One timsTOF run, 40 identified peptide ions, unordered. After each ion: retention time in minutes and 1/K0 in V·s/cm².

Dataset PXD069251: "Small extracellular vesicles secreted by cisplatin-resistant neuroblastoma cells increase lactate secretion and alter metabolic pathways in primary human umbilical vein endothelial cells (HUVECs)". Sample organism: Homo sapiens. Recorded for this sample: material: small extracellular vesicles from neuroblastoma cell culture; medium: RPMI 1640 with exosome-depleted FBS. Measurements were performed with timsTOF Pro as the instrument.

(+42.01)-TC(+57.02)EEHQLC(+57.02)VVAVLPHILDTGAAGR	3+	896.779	47.5	1.104
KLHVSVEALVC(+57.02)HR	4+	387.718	20.7	0.739
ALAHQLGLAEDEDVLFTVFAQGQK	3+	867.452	53.0	1.110
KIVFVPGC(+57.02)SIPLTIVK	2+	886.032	42.9	1.136
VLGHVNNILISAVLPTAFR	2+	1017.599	50.2	1.241
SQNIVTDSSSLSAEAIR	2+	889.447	30.7	1.106
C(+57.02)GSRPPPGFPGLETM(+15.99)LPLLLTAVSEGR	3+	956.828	56.0	1.012
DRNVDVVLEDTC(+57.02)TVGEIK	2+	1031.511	34.2	1.176
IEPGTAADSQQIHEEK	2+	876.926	12.7	1.183
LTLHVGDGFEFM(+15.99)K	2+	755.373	34.2	1.052
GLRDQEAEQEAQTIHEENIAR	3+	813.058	20.9	1.036
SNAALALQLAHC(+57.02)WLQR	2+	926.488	45.1	1.236
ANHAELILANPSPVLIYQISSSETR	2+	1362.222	46.8	1.382
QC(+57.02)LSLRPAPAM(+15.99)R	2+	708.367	15.2	1.010
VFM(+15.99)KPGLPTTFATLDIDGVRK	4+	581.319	38.1	0.916
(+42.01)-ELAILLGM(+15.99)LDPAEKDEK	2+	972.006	55.4	1.250
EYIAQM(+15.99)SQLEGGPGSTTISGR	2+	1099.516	26.5	1.202
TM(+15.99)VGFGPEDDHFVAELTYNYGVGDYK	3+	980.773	47.0	1.016
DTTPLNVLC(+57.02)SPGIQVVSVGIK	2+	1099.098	52.0	1.231
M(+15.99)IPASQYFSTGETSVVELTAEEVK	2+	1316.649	48.7	1.346
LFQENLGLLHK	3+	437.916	31.1	0.751
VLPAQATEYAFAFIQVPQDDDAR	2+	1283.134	53.8	1.353
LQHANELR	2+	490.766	9.6	0.851
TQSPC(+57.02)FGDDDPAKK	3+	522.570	13.1	0.820
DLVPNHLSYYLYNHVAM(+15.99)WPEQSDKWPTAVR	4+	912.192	46.0	1.079
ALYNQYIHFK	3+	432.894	29.3	0.754
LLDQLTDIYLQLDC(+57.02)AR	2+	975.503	54.2	1.171
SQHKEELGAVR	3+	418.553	7.7	0.726
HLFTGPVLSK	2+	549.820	23.0	0.890
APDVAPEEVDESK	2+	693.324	17.6	0.967
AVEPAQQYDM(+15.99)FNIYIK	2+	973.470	39.2	1.156
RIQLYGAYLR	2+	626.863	27.2	0.964
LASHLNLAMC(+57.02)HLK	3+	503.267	22.1	0.829
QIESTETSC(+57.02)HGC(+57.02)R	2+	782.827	9.0	1.038
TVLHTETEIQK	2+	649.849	13.2	0.958
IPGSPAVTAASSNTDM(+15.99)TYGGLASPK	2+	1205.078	29.4	1.273
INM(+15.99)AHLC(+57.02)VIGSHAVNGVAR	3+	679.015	21.4	0.986
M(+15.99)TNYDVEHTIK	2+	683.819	15.1	1.008
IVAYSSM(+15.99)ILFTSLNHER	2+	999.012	37.9	1.273
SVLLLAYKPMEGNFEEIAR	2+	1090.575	44.5	1.276